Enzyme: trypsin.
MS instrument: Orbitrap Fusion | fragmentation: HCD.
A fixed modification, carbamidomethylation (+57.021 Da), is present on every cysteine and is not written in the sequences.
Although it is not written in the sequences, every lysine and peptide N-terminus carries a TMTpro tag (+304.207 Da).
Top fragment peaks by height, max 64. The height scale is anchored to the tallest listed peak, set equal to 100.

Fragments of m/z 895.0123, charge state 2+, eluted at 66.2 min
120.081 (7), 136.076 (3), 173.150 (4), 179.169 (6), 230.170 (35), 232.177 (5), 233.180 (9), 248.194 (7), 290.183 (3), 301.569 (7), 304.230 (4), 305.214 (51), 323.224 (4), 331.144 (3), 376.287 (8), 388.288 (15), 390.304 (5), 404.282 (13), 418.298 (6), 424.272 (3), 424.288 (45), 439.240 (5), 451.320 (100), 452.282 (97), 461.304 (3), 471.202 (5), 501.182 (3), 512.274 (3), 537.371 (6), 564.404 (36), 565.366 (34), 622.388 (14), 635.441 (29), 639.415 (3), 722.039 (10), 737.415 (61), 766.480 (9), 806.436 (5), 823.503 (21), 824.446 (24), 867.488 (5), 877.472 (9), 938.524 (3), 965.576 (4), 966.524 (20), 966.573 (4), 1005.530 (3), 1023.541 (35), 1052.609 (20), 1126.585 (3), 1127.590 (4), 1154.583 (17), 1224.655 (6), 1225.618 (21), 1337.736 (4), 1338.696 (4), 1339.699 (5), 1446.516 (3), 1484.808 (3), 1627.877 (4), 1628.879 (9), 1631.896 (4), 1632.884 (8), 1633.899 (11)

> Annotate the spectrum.
120.081: imm F, 305.214: cleaved tag, 331.144: AAGM internal, 424.288: a1, 451.320: y1, 452.282: b1, 537.371: a2, 564.404: y2, 565.366: b2, 622.388: b3, 635.441: y3, 737.415: b4, 766.480: y4, 806.436: b5-H2O, 823.503: y5, 824.446: b5, 877.472: b6-H2O, 938.524: a7, 965.576: y7, 966.524: b7, 966.573: y7 iso1, 1005.530: b8-H2O, 1023.541: b8, 1052.609: y8, 1126.585: a9, 1127.590: a9 iso1, 1154.583: b9, 1224.655: y10, 1225.618: b10, 1337.736: y11, 1338.696: b11, 1339.699: b11 iso1

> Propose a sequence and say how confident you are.
- FLGDSAAGMAIK (near certain, 99%)

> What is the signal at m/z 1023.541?
m/z 1023.541 is assigned as b8, that is, the first 8 residues (FLGDSAAG), charge 1+.

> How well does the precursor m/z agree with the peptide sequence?
Calc. m/z 895.0123, error 0.0 ppm.